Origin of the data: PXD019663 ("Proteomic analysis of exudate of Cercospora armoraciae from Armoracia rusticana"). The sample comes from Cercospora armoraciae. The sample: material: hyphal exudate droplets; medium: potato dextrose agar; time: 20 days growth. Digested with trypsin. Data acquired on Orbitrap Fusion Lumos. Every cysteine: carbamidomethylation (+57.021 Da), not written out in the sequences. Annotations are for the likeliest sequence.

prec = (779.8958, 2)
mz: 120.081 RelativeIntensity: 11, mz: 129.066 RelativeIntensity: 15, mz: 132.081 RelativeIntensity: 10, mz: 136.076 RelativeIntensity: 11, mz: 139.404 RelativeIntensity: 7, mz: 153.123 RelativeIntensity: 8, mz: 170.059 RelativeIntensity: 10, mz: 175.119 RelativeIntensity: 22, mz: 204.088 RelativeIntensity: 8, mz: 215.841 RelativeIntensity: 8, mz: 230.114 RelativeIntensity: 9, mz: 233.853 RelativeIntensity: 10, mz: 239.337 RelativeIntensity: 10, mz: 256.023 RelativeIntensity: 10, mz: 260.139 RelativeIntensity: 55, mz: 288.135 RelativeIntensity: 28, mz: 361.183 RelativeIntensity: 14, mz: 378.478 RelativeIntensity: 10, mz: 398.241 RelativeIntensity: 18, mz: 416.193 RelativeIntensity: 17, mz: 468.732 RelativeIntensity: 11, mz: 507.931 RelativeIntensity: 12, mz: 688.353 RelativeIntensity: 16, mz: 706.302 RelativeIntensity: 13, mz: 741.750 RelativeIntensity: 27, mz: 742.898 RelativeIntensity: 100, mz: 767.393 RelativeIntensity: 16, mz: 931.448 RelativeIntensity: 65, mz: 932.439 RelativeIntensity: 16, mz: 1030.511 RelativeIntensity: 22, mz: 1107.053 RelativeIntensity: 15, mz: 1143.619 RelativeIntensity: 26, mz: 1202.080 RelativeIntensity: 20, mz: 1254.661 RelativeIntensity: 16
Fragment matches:
* 175.119 = y(1) +R
* 361.183 = y(3) +GE
* 931.448 = y(8)
* 1030.511 = y(9) +V
* 288.135 = b(2) +TW
* 416.193 = b(3) +Q
* 260.139 = a(2)
What it could be:
1) TWQLVQDDVLGER, near certain, 99%
PTMs: none
Calculated monoisotopic mass: 1557.7787 Da